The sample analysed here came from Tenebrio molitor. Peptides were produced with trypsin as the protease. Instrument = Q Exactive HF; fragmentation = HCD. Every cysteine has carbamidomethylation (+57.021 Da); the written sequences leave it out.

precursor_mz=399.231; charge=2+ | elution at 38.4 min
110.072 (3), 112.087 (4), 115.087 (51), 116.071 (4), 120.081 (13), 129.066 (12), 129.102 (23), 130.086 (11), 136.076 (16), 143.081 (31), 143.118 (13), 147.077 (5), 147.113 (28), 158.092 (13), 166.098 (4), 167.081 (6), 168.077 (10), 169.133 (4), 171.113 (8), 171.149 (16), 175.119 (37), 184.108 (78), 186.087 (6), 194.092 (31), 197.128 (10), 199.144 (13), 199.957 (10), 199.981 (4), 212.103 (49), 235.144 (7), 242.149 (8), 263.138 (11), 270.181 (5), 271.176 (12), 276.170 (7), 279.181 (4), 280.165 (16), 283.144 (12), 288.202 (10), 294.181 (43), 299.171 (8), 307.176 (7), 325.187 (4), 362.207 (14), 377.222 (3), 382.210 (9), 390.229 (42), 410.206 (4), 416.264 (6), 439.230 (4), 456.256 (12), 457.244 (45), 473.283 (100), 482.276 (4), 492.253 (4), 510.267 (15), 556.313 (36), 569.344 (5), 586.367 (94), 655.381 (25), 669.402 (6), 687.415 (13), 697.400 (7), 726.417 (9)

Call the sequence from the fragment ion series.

The precursor is at m/z 399.231, its charge is 2+, and its neutral mass is 796.447 Da.

For the y series, read from the C-terminus and start from water plus a proton (19.018):
y1 147.113: +128.095 = K
y2 294.181: +147.068 = F
y3 457.244: +163.063 = Y
y4 556.313: +99.069 = V
y5 655.381: +99.068 = V
y6 726.417: +71.036 = A
End of the y ladder to MH+: 71.04 = A

b ladder (N-terminus first), start = proton (1.007):
b2 143.081: +142.074 = maybe A + A
b3 242.149: +99.068 = V

With a calculated mass of 796.448 Da, AAVVYFK is the matched peptide.

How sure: 0.99
Annotation: a2 = 115.087 | y3 = 457.244 | y2 = 294.181 | parent-H2O++ = 390.229 | y4 = 556.313 | b2 = 143.081 | y1 = 147.113 | y5 = 655.381 | y1-H2O = 129.102 | Y immonium = 136.076 | VVY internal = 362.207 | F immonium = 120.081 | y1-NH3 = 130.086 | y6 = 726.417 | b3 = 242.149 | y2-H2O = 276.170 | AVV internal = 270.181 | VYF internal = 410.206 | y3-H2O = 439.230